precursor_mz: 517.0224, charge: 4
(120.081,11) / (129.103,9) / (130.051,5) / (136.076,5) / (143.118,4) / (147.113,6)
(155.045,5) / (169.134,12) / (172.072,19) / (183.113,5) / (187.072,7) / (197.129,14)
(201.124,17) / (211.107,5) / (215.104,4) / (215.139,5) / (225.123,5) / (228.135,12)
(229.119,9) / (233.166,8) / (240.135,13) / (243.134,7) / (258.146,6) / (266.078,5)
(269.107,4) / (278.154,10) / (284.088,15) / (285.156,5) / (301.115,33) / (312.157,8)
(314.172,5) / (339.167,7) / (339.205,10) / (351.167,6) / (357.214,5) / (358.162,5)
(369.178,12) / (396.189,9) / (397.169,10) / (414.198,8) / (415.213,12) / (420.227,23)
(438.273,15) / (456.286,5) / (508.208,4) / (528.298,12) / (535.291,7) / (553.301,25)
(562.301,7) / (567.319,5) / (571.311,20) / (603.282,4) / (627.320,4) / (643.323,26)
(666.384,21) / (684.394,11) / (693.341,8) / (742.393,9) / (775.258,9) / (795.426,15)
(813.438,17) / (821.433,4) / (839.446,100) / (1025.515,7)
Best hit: EKVVDIELNGEPVDLHMK, probability 0.99
Modifications: none | Calculated mass: 2064.0561 Da | Source protein: Phosphatidate phosphatase LPIN3 (LPIN3, Q9BQK8) | Organism: Homo sapiens | Measured neutral mass: 2064.060 Da | Order taken from the database: E1-K2, L8-N9, G10-E11
Marked peaks:
y7 839.446
NGE internal 301.115
y5 643.323
b5-H2O 553.301
y7++ 420.227
b6-H2O 666.384
b5 571.311
NG internal 172.072
b7 813.438
DI-CO internal 201.124
b4-H2O 438.273
b7-H2O 795.426
PV internal 197.129
b2-H2O 240.135
y4 528.298
y3 415.213
PV-CO internal 169.134
LN internal 228.135
b6 684.394
y2 278.154
b3-H2O 339.205
y1-H2O 129.103
DI internal 229.119
y6 742.393
PVDLHM internal 693.341
ELNG internal 414.198
PVD internal 312.157
PVDLH internal 562.301
y9 1025.515
IE internal 243.134
GE internal 187.072
y1 147.113
b2 258.146
b3 357.214
IE-CO internal 215.139
b4 456.286
VVD internal 314.172
DIE internal 358.162
IE-H2O internal 225.123
LNG internal 285.156
VD internal 215.104
y7-H2O 821.433
HM internal 269.107

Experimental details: The sample material stems from Homo sapiens. The peptides come from proteins digested with trypsin. Peptide fragmentation: HCD.